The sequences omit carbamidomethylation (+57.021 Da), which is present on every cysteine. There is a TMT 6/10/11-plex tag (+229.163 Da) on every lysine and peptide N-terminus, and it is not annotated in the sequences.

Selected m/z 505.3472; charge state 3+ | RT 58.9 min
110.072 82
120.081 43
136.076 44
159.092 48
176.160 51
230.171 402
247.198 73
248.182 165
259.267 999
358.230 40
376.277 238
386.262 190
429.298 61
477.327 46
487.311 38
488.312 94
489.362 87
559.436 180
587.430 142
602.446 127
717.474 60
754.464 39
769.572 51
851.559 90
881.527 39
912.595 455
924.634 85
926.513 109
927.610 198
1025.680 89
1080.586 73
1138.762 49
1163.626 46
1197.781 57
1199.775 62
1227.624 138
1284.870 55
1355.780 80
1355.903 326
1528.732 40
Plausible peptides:
  KPLDIIK: almost certain, 99%
Modifications: only the fixed ones
Precursor error: -0.9 ppm
Backbone bonds with an ion: 5 of 6
Measured neutral mass: 1513.020 Da
Stretches of unproven order: P2-L3
Peak assignments: {"912.60": "b4", "230.17": "whole tag", "376.28": "y1", "927.61": "y6", "559.44": "a1", "587.43": "b1", "602.45": "y3", "1025.68": "b5", "489.36": "y2", "717.47": "y4", "769.57": "a3", "1138.76": "b6"}

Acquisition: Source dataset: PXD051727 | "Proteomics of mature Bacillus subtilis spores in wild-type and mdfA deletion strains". Species of origin: Bacillus subtilis PY79. The sample: strain: PY79; material: mature spores; extract: high pH reversed-phase peptide fraction; fraction: 7. The digestion used trypsin. The data come from Orbitrap Fusion.